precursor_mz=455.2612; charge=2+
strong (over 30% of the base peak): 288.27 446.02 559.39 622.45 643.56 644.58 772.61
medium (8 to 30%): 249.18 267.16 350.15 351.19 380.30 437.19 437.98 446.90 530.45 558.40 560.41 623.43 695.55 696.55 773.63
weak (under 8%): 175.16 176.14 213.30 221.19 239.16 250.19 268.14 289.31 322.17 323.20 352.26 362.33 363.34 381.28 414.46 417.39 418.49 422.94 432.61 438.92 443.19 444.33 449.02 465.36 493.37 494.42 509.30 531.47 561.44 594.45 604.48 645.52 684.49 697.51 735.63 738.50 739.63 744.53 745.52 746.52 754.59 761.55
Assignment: HELIELR, 98%
Modified residues: none | Molecular formula: C40H68N12O12 | Precursor error: -0.1 ppm | Share of listed intensity explained: 68% | Cleavages seen: 6 of 6 | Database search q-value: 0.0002 | Precursor neutral mass: 908.508 Da
Explained peaks:
- y_1, 175.16
- y_2, 288.27
- y_3, 417.39
- y_4, 530.45
- y_5, 643.56
- y_6, 772.61
- b_2, 267.16
- b_3, 380.30
- b_4, 493.37
- b_5, 622.45
- b_6, 735.63
- y_6-H2O, 754.59
- b_2-H2O, 249.18
- b_3-H2O, 362.33
- b_5-H2O, 604.48
- a_2, 239.16
- a_5, 594.45
- prec-H2O 2+, 446.02
- b_3 iso1, 381.28
- b_4 iso1, 494.42
- y_4 iso1, 531.47
- b_5 iso1, 623.43
- y_5 iso1, 644.58
- y_6 iso1, 773.63

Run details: The biological source of the sample is Selaginella moellendorffii. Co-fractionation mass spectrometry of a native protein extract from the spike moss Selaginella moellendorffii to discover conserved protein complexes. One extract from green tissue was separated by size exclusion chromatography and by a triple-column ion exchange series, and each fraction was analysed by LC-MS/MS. The sample: run type: fraction series; material: green tissue; extract: native protein extract, size exclusion chromatography; fraction: SEC fraction 03. Digestion protease: trypsin. The measurements were made on Orbitrap Fusion Lumos. The fragment scans are low resolution (about ±0.5 m/z).